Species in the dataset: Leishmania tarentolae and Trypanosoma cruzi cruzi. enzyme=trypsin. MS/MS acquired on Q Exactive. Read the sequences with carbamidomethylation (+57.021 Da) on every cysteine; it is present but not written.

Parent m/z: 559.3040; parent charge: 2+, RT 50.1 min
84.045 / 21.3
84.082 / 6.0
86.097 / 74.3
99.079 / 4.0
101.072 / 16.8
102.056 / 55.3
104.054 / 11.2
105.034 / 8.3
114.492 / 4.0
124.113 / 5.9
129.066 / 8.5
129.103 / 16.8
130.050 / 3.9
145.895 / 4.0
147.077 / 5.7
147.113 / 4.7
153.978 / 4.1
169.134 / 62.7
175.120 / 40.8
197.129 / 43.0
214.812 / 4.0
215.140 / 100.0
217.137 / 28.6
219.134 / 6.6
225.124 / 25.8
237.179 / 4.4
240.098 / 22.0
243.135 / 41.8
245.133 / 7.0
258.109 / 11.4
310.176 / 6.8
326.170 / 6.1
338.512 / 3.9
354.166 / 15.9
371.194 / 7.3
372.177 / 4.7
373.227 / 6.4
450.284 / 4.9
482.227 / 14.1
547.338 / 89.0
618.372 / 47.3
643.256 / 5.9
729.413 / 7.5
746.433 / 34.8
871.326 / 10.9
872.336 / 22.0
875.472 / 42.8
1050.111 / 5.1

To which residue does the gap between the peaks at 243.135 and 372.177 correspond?
The spacing of 129.042 matches glutamate (E), whose residue mass is 129.043.

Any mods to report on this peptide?
The answer is no.

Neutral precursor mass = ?
A neutral mass of 1116.593 Da follows from (m/z − 1.00728) × 2.

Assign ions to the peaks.
y1 175.120
y3 450.284
y4 547.338
y5 618.372
y6 746.433
y7 875.472
b2 243.135
b3 372.177
y6-NH3 729.413
b2-H2O 225.124
b3-H2O 354.166
b4-H2O 482.227
a1 102.056
a2 215.140
int(EQ-H2O) 240.098
int(EQ) 258.109
int(LEQ) 371.194
int(PFK) 373.227
imm E-H2O 84.045
imm K-NH3 84.082
imm L/I 86.097
imm Q 101.072

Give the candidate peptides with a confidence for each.
ELEQAPFKR
Chance of being right: 0.99

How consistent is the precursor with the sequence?
The calculated m/z equals 559.3037; accordingly, the error equals +0.6 ppm.